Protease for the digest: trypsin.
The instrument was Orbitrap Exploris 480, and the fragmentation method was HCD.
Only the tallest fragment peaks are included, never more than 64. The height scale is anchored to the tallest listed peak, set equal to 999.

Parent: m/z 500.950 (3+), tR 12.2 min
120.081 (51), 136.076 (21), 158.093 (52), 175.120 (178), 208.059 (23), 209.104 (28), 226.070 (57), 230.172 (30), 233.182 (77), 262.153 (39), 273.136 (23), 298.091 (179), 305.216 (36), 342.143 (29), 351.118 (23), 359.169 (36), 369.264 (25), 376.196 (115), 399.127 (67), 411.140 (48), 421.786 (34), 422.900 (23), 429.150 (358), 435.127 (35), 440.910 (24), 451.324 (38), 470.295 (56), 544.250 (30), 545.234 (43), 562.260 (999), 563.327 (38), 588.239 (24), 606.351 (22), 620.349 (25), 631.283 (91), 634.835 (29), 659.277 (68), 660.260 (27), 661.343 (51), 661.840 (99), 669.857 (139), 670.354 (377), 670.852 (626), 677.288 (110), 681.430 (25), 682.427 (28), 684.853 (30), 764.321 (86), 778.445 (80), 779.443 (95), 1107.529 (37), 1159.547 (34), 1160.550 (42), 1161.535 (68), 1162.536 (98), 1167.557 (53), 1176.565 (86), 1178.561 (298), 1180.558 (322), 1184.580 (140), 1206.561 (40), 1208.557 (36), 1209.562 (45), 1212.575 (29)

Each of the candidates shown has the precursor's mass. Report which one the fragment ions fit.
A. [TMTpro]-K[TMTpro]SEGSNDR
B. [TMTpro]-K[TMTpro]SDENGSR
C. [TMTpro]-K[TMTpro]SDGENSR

Answer: C

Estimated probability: 99%
What each peak is: y1-NH3 = 158.093, y1 = 175.120, y2 = 262.153, whole tag = 305.216, y3-NH3 = 359.169, b1^2 = 369.264, y3 = 376.196, b3^2 = 470.295, y5-H2O = 544.250, y5-NH3 = 545.234, y5 = 562.260, b5^2 = 563.327, b6^2 = 620.349, y6-H2O = 659.277, y6-NH3 = 660.260, y6 = 677.288, y7 = 764.321